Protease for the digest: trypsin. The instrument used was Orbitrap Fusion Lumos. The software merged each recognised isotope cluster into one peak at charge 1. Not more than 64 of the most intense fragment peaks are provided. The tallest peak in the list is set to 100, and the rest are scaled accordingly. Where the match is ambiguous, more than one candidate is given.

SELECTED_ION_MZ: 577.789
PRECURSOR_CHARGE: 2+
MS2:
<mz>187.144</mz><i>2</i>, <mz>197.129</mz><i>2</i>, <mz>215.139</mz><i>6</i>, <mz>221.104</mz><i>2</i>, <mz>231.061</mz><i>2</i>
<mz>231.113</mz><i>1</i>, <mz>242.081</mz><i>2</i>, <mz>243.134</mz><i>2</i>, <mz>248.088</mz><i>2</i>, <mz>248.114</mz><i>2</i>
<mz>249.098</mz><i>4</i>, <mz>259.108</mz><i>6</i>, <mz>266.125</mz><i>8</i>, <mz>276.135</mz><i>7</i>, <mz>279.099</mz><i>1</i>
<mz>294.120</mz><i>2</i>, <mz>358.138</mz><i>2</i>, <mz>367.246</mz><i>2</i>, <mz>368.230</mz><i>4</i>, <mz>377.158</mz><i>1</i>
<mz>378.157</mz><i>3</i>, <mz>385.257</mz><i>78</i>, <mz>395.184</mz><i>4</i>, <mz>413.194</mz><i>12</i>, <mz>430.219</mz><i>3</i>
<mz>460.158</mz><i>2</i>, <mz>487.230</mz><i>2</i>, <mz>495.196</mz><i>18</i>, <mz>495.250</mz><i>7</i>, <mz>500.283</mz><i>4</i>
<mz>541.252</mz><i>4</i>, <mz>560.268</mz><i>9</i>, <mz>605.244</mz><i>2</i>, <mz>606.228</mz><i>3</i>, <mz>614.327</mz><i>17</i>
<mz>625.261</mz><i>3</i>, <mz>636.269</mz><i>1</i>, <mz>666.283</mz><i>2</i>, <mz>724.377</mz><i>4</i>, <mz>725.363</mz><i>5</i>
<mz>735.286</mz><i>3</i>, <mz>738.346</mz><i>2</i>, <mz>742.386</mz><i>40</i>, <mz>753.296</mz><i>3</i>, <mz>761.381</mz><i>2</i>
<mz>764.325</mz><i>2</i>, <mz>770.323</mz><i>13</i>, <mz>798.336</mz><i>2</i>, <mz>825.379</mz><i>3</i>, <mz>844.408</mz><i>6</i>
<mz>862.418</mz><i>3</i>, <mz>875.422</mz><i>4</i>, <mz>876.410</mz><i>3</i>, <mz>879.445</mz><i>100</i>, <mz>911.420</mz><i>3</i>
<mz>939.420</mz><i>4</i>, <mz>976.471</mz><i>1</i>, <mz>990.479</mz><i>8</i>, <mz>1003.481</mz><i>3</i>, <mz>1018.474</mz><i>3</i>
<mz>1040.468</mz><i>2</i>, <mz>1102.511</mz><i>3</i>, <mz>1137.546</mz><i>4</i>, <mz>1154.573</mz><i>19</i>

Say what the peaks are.
y3+ 385.257
y4+ 500.283
y5+ 614.327
y6+ 742.386
y7+ 879.445
b2+ 276.135
b3+ 413.194
b4+ 541.252
b6+ 770.323
y3-H2O+ 367.246
y3-NH3+ 368.230
y6-H2O+ 724.377
y6-NH3+ 725.363
y7-NH3+ 862.418
y8-NH3+ 990.479
y8-H2O++ 495.250
b2-NH3+ 259.108
b3-H2O+ 395.184
b6-NH3+ 753.296
prec+ 1154.573
internal-QH 266.125
internal-QND 358.138
internal-HQND 495.196

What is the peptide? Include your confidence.
FQHQNDPLR
ID confidence: 99%
Next best: n/a

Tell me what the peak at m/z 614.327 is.
m/z 614.327 is assigned as y5+, that is, the last 5 residues (NDPLR), charge 1+.

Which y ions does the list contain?
y3, y4, y5, y6 and y7.